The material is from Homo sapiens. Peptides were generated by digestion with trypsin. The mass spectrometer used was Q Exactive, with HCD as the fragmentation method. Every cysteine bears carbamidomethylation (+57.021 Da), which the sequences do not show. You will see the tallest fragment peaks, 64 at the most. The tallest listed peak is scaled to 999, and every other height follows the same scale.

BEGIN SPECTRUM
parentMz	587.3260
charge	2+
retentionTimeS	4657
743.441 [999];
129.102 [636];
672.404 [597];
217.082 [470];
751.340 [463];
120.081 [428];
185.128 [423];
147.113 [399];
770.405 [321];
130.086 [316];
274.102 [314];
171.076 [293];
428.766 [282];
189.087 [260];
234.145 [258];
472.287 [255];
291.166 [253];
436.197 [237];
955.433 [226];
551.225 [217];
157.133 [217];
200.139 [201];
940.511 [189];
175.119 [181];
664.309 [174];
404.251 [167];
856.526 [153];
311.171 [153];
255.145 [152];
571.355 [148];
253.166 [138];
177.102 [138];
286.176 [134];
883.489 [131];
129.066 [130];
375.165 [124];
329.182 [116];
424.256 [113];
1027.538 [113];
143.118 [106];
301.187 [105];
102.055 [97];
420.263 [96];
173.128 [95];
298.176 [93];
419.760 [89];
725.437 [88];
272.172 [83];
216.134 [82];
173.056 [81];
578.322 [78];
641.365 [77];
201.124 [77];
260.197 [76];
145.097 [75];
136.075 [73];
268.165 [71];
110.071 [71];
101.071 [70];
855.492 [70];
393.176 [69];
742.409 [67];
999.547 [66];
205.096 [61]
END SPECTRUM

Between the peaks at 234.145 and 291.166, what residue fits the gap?
For a gap of 57.021, the match is glycine (G), with residue mass 57.021.

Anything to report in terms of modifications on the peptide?
None to report.

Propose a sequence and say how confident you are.
LRIEEELGSK
Assignment confidence: very high, 99%

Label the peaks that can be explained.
[(129.102, "y1-H2O"), (147.113, "y1"), (770.405, "b6"), (130.086, "y1-NH3"), (234.145, "y2"), (291.166, "y3"), (940.511, "b8"), (404.251, "y4"), (253.166, "b2-NH3"), (883.489, "b7"), (1027.538, "b9"), (102.055, "E immonium"), (216.134, "y2-H2O"), (578.322, "precursor-H2O++"), (641.365, "b5"), (855.492, "a7"), (742.409, "a6"), (999.547, "a9")]

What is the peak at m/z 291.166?
The annotation at m/z 291.166 is y3, which stands for the last 3 residues (GSK), charge 1+.

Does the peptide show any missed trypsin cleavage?
The chain stayed uncut after R2, which makes 1.